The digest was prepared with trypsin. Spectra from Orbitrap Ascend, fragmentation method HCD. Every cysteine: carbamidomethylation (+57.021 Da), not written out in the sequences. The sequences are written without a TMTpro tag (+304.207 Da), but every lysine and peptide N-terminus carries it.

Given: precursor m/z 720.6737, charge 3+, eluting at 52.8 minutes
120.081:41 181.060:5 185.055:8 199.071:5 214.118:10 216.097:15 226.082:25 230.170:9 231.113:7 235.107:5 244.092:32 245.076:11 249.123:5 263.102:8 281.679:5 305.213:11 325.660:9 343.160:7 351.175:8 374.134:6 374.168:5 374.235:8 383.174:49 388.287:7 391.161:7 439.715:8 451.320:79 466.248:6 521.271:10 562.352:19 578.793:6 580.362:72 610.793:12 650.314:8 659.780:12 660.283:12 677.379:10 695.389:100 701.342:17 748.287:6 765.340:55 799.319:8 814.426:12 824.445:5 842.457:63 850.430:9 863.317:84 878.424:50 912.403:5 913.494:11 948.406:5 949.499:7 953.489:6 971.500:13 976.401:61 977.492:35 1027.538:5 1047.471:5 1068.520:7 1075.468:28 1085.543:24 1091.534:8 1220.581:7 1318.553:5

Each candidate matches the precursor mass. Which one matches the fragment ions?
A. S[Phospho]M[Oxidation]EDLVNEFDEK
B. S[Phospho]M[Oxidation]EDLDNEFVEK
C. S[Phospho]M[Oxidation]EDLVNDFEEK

Option: A; peptide: S[Phospho]M[Oxidation]EDLVNEFDEK. Matched b and y ions: 11 for A, 5 for B and 8 for C.

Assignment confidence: near certain
Peaks accounted for: 451.320 [y1 +K], 580.362 [y2 +E], 695.389 [y3 +D], 842.457 [y4 +F], 971.500 [y5 +E], 1085.543 [y6 +N], 748.287 [b3 +S[Phospho]M[Oxidation]E], 863.317 [b4 +D], 976.401 [b5 +L], 1075.468 [b6 +V], 1318.553 [b8 +NE], 562.352 [y2-H2O], 281.679 [y2-H2O++], 677.379 [y3-H2O], 824.445 [y4-H2O], 953.489 [y5-H2O], 1068.520 [y6-NH3], 521.271 [b2-H3PO4], 650.314 [b3-H3PO4], 765.340 [b4-H3PO4], 799.319 [b4-CH4SO], 878.424 [b5-H3PO4], 912.403 [b5-CH4SO], 977.492 [b6-H3PO4], 1091.534 [b7-H3PO4], 1220.581 [b8-H3PO4], 948.406 [a5], 1047.471 [a6], 214.118 [VN internal], 216.097 [NE-CO internal], 226.082 [NE-H2O internal], 235.107 [FD-CO internal], 244.092 [NE internal], 245.076 [ED internal], 263.102 [FD internal], 343.160 [VNE internal], 391.161 [NEF internal], 120.081 [immonium F], 305.213 [whole tag]